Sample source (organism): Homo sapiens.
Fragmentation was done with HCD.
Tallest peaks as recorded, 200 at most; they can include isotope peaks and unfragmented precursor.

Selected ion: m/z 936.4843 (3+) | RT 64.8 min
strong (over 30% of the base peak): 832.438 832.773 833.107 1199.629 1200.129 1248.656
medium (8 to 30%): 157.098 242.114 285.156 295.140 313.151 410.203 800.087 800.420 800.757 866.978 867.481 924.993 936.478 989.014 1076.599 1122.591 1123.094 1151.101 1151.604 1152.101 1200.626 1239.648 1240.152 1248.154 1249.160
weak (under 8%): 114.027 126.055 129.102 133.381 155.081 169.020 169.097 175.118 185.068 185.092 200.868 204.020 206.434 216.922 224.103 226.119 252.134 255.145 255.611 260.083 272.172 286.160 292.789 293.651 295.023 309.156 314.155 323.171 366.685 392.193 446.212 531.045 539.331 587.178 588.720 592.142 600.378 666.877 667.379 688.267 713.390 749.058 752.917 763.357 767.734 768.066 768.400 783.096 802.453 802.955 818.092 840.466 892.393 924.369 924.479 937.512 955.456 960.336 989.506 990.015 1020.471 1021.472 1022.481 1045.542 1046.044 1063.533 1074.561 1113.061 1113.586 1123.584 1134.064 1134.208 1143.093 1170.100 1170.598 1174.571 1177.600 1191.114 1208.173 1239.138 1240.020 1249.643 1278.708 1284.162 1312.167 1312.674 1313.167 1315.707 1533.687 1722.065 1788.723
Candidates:
1) SPGAPPGPGLEDEVATPAAPRPGFPAVPR (confidence 0.99)
Modified residues: none | Calculated monoisotopic mass: 2806.4402 Da | Precursor mass error: -3.3 ppm | Bonds covered: 17 of 28 | Organism: Homo sapiens | Neutral mass: 2806.431 Da | Stretches of unproven order: S1-P2, P8-G9, A15-T16, P17-R21, P22-F24, P25-V27
Ions assigned: 1200.13 (y_24^2+ iso1), 1199.63 (y_24^2+), 1248.66 (y_25^2+ iso1), 242.11 (b_3), 1200.63 (y_24^2+ iso2), 1248.15 (y_25^2+), 1249.16 (y_25^2+ iso2), 1123.09 (y_22^2+ iso1), 313.15 (b_4), 285.16 (a_4), 1151.10 (y_23^2+), 866.98 (y_17^2+), 1122.59 (y_22^2+), 1151.60 (y_23^2+ iso1), 867.48 (y_17^2+ iso1), 1152.10 (y_23^2+ iso2), 1240.15 (y_25-H2O^2+ iso2), 157.10 (a_2), 989.01 (y_19^2+), 295.14 (b_4-H2O), 1076.60 (y_10-NH3), 410.20 (b_5), 1239.65 (y_25-H2O^2+ iso1), 252.13 (internal PPG), 802.45 (y_16^2+), 224.10 (b_3-H2O), 840.47 (y_8), 155.08 (internal PG), 1046.04 (y_20^2+ iso1), 1312.17 (y_27^2+), 667.38 (y_13^2+ iso1), 1313.17 (y_27^2+ iso2), 666.88 (y_13^2+), 226.12 (internal PGA), 924.48 (y_18^2+), 1239.14 (y_25-H2O^2+), 255.15 (y_2-NH3), 802.96 (y_16^2+ iso1), 392.19 (b_5-H2O), 1045.54 (y_20^2+), 175.12 (y_1), 272.17 (y_2), 185.09 (b_2), 752.92 (y_15^2+), 1312.67 (y_27^2+ iso1), 314.16 (b_4 iso1), 539.33 (y_5), 1191.11 (y_24-NH3^2+), 309.16 (internal PGPG), 1113.59 (y_22-H2O^2+), 169.10 (internal AP), 1174.57 (b_25-H2O^2+), 323.17 (internal PGAP), 286.16 (a_4 iso1)